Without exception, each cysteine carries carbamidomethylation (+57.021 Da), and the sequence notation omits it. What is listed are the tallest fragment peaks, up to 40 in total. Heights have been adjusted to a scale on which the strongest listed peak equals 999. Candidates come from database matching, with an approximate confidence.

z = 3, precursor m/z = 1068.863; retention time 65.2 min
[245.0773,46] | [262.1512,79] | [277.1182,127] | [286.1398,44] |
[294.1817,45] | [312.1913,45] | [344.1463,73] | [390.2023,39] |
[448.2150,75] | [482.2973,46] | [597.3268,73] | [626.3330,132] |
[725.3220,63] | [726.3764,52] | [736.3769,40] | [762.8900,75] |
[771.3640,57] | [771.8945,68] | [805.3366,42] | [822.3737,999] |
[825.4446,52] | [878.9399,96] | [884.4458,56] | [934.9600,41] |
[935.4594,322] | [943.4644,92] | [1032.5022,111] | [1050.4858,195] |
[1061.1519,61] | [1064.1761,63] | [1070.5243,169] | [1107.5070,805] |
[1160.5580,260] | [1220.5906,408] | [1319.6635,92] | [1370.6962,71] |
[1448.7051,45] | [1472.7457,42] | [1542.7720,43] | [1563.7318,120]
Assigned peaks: DE internal = 245.0773 | y2 = 262.1512 | b2 = 277.1182 | AVD internal = 286.1398 | PLT-H2O internal = 294.1817 | PLT internal = 312.1913 | VDE internal = 344.1463 | b3 = 390.2023 | y4 = 448.2150 | PLTAV internal = 482.2973 | PLTAVD internal = 597.3268 | y7 = 725.3220 | b14++ = 736.3769 | b15-H2O++ = 762.8900 | b15++ = 771.8945 | b7 = 805.3366 | y8 = 822.3737 | b17++ = 878.9399 | y9 = 935.4594 | b18++ = 943.4644 | b9 = 1032.5022 | y10 = 1050.4858 | y11 = 1107.5070 | b11 = 1160.5580 | y12 = 1220.5906 | y13 = 1319.6635 | b13 = 1370.6962 | y14 = 1448.7051 | b15 = 1542.7720 | y15 = 1563.7318
Ranking: {"FELGQDDKVGAPLTAVDEVLGDLPGGYGESR": "very strong"}
Mods: none | Monoisotopic mass: 3203.5623 Da | Explained intensity: 86% | Organism: Synechocystis sp. | Residues the ladder does not order: F1-E2, G4-D7, K8-V9, G10-A11, P12-L13, G25-Y27, G28-E29, S30-R31

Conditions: Sample organism: Synechocystis sp. PCC 6803 substr. GT-I. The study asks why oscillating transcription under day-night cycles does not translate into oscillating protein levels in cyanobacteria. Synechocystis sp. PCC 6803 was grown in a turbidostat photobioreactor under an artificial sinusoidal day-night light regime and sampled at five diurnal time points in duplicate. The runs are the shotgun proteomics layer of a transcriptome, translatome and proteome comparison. Conditions of this sample: strain: PCC 6803 substrain GT-I; material: cells; medium: BG-11; setting: turbidostat photobioreactor, artificial day-night light regime, 7% CO2. Peptides were generated by digestion with trypsin. Fragmentation by HCD; spectra measured on Q Exactive HF.